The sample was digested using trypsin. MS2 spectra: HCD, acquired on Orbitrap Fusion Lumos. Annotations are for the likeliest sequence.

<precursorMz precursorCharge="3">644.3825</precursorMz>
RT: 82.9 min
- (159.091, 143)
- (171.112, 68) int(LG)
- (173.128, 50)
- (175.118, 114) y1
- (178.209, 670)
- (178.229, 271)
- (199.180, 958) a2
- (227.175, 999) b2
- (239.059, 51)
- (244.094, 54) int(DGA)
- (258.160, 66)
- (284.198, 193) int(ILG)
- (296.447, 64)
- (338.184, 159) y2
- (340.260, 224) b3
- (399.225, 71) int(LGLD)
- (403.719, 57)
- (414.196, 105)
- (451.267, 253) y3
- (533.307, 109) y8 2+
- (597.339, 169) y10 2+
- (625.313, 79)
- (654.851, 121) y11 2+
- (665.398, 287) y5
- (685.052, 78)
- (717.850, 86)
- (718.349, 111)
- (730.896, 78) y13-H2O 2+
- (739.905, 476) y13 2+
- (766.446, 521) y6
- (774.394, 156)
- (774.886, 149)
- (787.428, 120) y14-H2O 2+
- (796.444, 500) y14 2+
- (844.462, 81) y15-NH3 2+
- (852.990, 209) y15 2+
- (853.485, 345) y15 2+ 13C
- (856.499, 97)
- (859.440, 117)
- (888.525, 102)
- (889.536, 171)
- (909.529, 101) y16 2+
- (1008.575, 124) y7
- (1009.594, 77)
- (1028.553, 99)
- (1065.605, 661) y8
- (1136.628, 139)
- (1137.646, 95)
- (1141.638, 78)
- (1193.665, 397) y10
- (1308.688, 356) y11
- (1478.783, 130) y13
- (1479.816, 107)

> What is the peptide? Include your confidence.
ILILGLDGAGK(gg)TTILYR
Chance of being right: 99%

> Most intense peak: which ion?
What appears at m/z 227.175 is b2, namely the first 2 residues (IL), charge 1+.

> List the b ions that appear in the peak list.
b2 and b3.